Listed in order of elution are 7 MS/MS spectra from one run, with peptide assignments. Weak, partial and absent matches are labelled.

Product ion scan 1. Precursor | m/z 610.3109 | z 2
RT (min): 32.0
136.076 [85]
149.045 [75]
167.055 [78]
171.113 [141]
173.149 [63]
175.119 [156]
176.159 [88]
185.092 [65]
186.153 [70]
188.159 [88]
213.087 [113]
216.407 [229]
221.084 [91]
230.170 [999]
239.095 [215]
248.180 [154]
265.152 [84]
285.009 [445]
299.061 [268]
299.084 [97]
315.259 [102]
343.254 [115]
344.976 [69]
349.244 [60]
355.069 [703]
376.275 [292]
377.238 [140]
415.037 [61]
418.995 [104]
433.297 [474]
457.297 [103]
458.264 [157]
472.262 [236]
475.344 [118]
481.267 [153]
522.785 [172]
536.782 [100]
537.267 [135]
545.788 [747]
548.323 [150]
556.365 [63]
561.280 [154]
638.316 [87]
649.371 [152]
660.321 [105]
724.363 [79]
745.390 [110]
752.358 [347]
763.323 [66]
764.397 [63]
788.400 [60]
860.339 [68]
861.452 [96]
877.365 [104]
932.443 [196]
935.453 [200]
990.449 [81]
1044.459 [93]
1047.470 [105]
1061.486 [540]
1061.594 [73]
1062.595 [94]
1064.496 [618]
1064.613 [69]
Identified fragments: none made
Interpretation: none found
Precursor neutral mass: 1218.607 Da

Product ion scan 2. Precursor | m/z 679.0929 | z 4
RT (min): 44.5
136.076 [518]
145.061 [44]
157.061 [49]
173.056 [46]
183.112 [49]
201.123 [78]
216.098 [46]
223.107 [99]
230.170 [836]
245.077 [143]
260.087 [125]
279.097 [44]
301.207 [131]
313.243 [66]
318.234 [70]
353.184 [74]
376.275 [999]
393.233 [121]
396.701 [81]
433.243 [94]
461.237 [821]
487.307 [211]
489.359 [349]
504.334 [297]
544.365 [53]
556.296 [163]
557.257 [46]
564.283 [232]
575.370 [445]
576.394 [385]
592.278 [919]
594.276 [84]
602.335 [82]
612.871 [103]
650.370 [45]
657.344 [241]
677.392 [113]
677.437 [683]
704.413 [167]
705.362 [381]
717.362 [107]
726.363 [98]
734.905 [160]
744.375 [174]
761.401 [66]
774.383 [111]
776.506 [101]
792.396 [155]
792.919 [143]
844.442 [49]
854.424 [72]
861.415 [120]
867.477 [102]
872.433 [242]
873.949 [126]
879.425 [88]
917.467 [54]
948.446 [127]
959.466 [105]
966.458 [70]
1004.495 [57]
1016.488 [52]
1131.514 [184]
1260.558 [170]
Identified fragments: [(376.275, "y(1) +K(+229.16)"), (504.334, "y(2) +Q"), (575.370, "y(3) +A"), (704.413, "y(4) +E"), (867.477, "y(5) +Y"), (612.871, "y(6)(2+) +K(+229.16)"), (677.392, "y(7)(2+) +E"), (734.905, "y(8)(2+) +D"), (873.949, "y(10)(2+) +YD"), (917.467, "y(11)(2+) +S"), (1004.495, "y(13)(2+) +SS"), (301.207, "b(1) +(+229.16)-A"), (461.237, "b(2) +C(+57.02)"), (592.278, "b(3) +M"), (705.362, "b(4) +L"), (792.396, "b(5) +S"), (879.425, "b(6) +S"), (966.458, "b(7) +S"), (487.307, "y(2)-NH3"), (774.383, "b(5)-H2O"), (861.415, "b(6)-H2O"), (948.446, "b(7)-H2O"), (433.243, "a(2)"), (564.283, "a(3)"), (183.112, "int LS-H2O"), (201.123, "int LS"), (245.077, "int DE"), (279.097, "int YD"), (602.335, "int DEK(+229.16)"), (650.370, "int EK(+229.16)Y"), (717.362, "int DDEK(+229.16)"), (136.076, "Y immonium"), (230.170, "whole tag")]
Interpretation: (+229.16)-AC(+57.02)MLSSSYDDEK(+229.16)YEAQK(+229.16) as its M+1 isotope, probability 99%
Protein: Aquaporin 4.2-like protein (A0A7S4ZE72) | Precursor neutral mass: 2712.342 Da (M+1 peak)

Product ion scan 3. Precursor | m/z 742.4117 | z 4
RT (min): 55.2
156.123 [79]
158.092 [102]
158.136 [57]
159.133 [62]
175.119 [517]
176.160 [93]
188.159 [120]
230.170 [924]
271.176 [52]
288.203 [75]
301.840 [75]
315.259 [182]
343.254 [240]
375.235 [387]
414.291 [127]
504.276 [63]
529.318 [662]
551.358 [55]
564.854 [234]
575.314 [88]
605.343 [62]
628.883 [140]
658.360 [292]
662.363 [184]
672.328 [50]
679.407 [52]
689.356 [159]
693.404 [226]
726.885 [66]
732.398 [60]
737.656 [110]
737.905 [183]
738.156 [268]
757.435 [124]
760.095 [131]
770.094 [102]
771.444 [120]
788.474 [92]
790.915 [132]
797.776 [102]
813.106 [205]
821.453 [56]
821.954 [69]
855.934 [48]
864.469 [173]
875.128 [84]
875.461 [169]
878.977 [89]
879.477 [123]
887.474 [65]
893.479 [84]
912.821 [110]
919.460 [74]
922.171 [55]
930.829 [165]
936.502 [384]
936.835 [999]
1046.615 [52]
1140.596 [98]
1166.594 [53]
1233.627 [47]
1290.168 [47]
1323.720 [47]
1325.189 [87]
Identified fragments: [(175.119, "y(1) +R"), (288.203, "y(2) +L"), (375.235, "y(3) +S"), (504.276, "y(4) +E"), (575.314, "y(5) +A"), (689.356, "y(6) +N"), (1046.615, "y(7) +K(+229.16)"), (605.343, "y(8)(2+) +Y"), (1323.720, "y(9) +N"), (662.363, "y(9)(2+)"), (726.885, "y(10)(2+) +E"), (790.915, "y(11)(2+) +Q"), (919.460, "y(13)(2+) +QE"), (732.398, "y(14)(3+) +K(+229.16)"), (770.094, "y(15)(3+) +L"), (813.106, "y(16)(3+) +E"), (875.128, "y(18)(3+) +AD"), (343.254, "b(1) +(+229.16)-L"), (414.291, "b(2) +A"), (529.318, "b(3) +D"), (658.360, "b(4) +E"), (771.444, "b(5) +L"), (564.854, "b(6)(2+) +K(+229.16)"), (628.883, "b(7)(2+) +Q"), (693.404, "b(8)(2+) +E"), (757.435, "b(9)(2+) +Q"), (821.954, "b(10)(2+) +E"), (878.977, "b(11)(2+) +N"), (797.776, "b(14)(3+) +YK(+229.16)N"), (821.453, "b(15)(3+) +A"), (864.469, "b(16)(3+) +E"), (893.479, "b(17)(3+) +S"), (158.092, "y(1)-NH3"), (271.176, "y(2)-NH3"), (672.328, "y(6)-NH3"), (315.259, "a(1)"), (737.656, "parent-H2O(4+)"), (737.905, "parent-NH3(4+)"), (230.170, "whole tag"), (738.156, "parent-NH3(4+) 13C"), (875.461, "y(18)(3+) 13C"), (879.477, "b(11)(2+) 13C")]
Interpretation: (+229.16)-LADELK(+229.16)QEQENYK(+229.16)NAESLR as its M+1 isotope, probability 99%
Protein: Paramyosin (A0A286QYA2) | Precursor neutral mass: 2965.618 Da (M+1 peak)

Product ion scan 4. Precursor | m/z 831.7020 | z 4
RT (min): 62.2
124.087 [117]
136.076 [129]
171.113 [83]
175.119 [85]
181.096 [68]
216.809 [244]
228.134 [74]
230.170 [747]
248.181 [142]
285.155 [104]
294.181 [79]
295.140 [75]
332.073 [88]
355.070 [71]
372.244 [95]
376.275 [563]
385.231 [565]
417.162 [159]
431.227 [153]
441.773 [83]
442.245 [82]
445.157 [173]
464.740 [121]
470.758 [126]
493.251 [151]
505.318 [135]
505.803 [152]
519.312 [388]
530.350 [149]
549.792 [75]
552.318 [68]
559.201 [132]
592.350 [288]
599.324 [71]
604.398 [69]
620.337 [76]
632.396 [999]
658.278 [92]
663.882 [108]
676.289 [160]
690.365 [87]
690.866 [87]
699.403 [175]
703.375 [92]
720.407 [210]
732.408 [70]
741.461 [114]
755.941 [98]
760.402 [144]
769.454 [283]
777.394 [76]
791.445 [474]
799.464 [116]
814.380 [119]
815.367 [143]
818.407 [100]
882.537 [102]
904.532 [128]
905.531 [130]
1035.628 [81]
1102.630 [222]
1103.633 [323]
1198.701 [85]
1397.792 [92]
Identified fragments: [(376.275, "y(1) +K(+229.16)"), (703.375, "b(5)-H2O"), (136.076, "Y immonium"), (230.170, "whole tag")]
Interpretation: (+229.16)-ISSM(+15.99)GLPSDLHGIDVAYSFHMSK(+229.16)K(+229.16), probability 20%; else (+229.16)-AM(+15.99)GELQSDK(+229.16)TAGGFQQIAAFHGEPK(+229.16) as its M+2 isotope, probability 15%; else (+229.16)-AMGELQSDK(+229.16)TAGGFQQIAAFHGEP(+15.99)K(+229.16) as its M+2 isotope, probability 5%; else none of these, probability 60%
Precursor neutral mass: 3322.779 Da

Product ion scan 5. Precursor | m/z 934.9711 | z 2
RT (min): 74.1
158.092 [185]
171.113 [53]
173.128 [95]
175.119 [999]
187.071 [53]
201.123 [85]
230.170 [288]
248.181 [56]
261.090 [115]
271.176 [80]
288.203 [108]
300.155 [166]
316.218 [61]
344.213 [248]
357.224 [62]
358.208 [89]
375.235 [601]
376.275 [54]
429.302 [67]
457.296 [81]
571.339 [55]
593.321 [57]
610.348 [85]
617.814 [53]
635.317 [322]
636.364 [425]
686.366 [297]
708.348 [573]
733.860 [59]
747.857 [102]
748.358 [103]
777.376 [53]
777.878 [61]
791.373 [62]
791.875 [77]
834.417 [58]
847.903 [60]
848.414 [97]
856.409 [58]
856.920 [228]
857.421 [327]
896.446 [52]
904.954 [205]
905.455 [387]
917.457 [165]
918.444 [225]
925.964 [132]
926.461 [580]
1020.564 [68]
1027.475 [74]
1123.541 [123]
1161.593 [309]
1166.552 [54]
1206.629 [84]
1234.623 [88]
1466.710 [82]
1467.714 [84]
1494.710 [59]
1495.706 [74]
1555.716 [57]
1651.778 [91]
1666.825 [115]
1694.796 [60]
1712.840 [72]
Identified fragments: [(175.119, "y(1) +R"), (288.203, "y(2) +L"), (375.235, "y(3) +S"), (635.317, "y(5) +ME"), (344.213, "b(1) +(+229.16)-N"), (457.296, "b(2) +L"), (571.339, "b(3) +N"), (686.366, "b(4) +D"), (1234.623, "b(9)"), (1494.710, "b(11) +ME"), (158.092, "y(1)-NH3"), (271.176, "y(2)-NH3"), (357.224, "y(3)-H2O"), (358.208, "y(3)-NH3"), (1166.552, "y(10)-NH3"), (316.218, "a(1)"), (429.302, "a(2)"), (1206.629, "a(9)"), (1466.710, "a(11)"), (925.964, "parent-H2O(2+)"), (926.461, "parent-NH3(2+)"), (171.113, "int LG"), (173.128, "int SL-CO"), (201.123, "int SL"), (261.090, "int ME"), (230.170, "whole tag"), (1467.714, "a(11) 13C"), (1495.706, "b(11) 13C")]
Interpretation: (+229.16)-NLNDLNLGEMESLR with a sodium ion in place of a proton (+21.982 Da) (unlocalised), probability 90%
Protein: Hemocyanin type 1 (A0A7R6RYX0) | Precursor neutral mass: 1867.928 Da

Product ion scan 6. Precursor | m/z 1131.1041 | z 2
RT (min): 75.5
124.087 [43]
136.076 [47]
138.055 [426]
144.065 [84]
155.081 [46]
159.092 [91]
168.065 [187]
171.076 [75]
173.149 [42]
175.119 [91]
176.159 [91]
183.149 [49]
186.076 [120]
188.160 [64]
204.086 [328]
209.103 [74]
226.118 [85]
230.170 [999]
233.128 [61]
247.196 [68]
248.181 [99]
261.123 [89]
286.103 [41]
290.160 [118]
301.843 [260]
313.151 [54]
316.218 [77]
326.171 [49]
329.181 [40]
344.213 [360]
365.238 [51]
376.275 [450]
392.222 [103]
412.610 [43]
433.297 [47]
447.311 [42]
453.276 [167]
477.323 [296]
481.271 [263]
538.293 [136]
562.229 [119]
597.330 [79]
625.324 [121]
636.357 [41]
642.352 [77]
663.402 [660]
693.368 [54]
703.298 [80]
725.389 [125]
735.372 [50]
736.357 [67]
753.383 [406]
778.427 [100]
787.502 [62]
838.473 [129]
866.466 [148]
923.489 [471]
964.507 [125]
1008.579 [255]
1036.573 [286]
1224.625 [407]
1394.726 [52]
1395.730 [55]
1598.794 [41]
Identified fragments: [(376.275, "y(1) +K(+229.16)"), (477.323, "y(2) +T"), (663.402, "y(3) +W"), (778.427, "y(4) +D"), (964.507, "y(5) +W"), (1224.625, "y(7) +PY"), (1394.726, "y(9) +GI"), (344.213, "b(1) +(+229.16)-N"), (481.271, "b(2) +H"), (538.293, "b(3) +G"), (625.324, "b(4) +S"), (753.383, "b(5) +Q"), (866.466, "b(6) +I"), (923.489, "b(7) +G"), (1036.573, "b(8) +I"), (735.372, "b(5)-H2O"), (736.357, "b(5)-NH3"), (316.218, "a(1)"), (453.276, "a(2)"), (597.330, "a(4)"), (725.389, "a(5)"), (838.473, "a(6)"), (1008.579, "a(8)"), (233.128, "int PY-CO"), (261.123, "int PY"), (329.181, "int SQI"), (562.229, "int PYWD"), (136.076, "Y immonium"), (159.092, "W immonium"), (230.170, "whole tag"), (1395.730, "y(9) 13C")]
Interpretation: (+229.16)-NHGSQIGIPYWDWTK(+229.16) as its M+1 isotope, probability 99%
Protein: Hemocyanin type 1 (A0A7R6RYX0) | Precursor neutral mass: 2260.194 Da (M+1 peak)

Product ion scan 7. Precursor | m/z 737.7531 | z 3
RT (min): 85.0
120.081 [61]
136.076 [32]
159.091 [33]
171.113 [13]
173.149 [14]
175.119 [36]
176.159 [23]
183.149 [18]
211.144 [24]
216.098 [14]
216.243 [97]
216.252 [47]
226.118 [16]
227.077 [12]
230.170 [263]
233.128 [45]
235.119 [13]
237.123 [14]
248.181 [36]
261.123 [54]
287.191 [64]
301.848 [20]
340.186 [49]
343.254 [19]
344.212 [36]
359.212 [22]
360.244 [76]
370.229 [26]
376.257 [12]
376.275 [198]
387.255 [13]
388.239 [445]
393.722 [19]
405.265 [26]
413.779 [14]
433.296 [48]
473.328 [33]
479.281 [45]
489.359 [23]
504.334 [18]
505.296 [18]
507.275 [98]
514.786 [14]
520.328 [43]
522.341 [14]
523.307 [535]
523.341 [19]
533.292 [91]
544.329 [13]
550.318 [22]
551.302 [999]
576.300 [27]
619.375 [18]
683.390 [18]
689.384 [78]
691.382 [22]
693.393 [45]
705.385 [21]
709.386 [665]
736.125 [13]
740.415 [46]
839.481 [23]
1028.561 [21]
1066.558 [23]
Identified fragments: [(376.275, "y(1) +K(+229.16)"), (433.296, "y(2) +G"), (520.328, "y(3) +S"), (683.390, "y(4) +Y"), (740.415, "y(5) +G"), (839.481, "y(6) +V"), (576.300, "b(3) +(+229.16)-MSQ"), (689.384, "b(4) +L"), (1028.561, "b(7) +PLE"), (533.292, "y(9)-NH3(2+)"), (136.076, "Y immonium"), (230.170, "whole tag")]
Interpretation: (+229.16)-MSQLPLEVGSVVGYSGK(+229.16) as its M+2 isotope, probability 90%
Protein: Prolyl endopeptidase (PREP, A0A1X9T5X9) | Precursor neutral mass: 2210.237 Da (M+2 peak)

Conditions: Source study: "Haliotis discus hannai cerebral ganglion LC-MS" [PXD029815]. Taxon: Haliotis discus hannai. The study asks why abalone movement behaviour differs between day and night. Cerebral ganglia of Haliotis discus hannai were collected at midnight (group D) and noon (group L) and compared by TMT quantitative proteomics; the labelled peptide mix was fractionated into 10 fractions, each run once. The sample: run type: fraction series; material: cerebral ganglion; time of day: 00:00 (group D) and 12:00 (group L) mixed in TMT set. Protease: trypsin. Measured on LTQ FT (HCD).